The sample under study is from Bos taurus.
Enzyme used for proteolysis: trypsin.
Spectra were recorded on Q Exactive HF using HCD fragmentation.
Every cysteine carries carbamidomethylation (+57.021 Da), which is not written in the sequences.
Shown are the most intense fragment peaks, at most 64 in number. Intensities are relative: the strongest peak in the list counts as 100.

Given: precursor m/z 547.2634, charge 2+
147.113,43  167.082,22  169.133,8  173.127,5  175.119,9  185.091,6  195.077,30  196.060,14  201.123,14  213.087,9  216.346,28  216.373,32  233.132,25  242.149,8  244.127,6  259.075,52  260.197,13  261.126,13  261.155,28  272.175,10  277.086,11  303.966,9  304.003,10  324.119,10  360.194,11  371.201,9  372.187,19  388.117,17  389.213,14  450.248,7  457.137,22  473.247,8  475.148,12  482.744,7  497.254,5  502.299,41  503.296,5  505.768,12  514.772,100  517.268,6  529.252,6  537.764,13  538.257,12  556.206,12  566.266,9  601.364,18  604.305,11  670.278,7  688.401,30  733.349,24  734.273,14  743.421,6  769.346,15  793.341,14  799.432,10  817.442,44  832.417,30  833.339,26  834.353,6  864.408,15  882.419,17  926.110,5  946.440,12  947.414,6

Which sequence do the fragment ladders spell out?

The uncharged mass of the precursor at m/z 547.2634 (2+) is 1092.512 Da.

With water plus a proton (19.018) as the starting point, the y ladder from the C-terminus reads:
y1 147.113: +128.095 = K
y2 261.155: +114.042 = N
y3 389.213: +128.058 = Q
y4 502.299: +113.086 = L/I
y5 601.364: +99.065 = V
y6 688.401: +87.037 = S
y7 817.442: +129.041 = E
Last y ion to whole peptide (MH+): 276.08 = a gap that fits E + M(+15.99) (order open)

b ladder as read from the N-terminus, with a proton (1.007) as the base:
b2 277.086: +276.079 = a gap that fits E + M(+15.99) (order open)
b ion 947.414: +670.328 = residues left unassigned
MH+ minus water minus the last b ion: 128.09 = K

Putting the steps together: [276.079]ESVLQNK. This is not a full sequence. I and L are not distinguished.

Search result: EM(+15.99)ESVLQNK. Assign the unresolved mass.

EM(+15.99) weighs 276.078, for the gap of 276.079.
Whole peptide: calculated 1092.512 Da, measured 1092.512.

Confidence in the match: 0.99
Fragment matches: 147.113 -> y1 | 213.087 -> b2-CH4SO | 244.127 -> y2-NH3 | 259.075 -> b2-H2O | 261.155 -> y2 | 277.086 -> b2 | 371.201 -> y3-H2O | 372.187 -> y3-NH3 | 388.117 -> b3-H2O | 389.213 -> y3 | 475.148 -> b4-H2O | 482.744 -> y8++ | 502.299 -> y4 | 538.257 -> prec-H2O++ | 601.364 -> y5 | 688.401 -> y6 | 799.432 -> y7-H2O | 817.442 -> y7 | 947.414 -> b8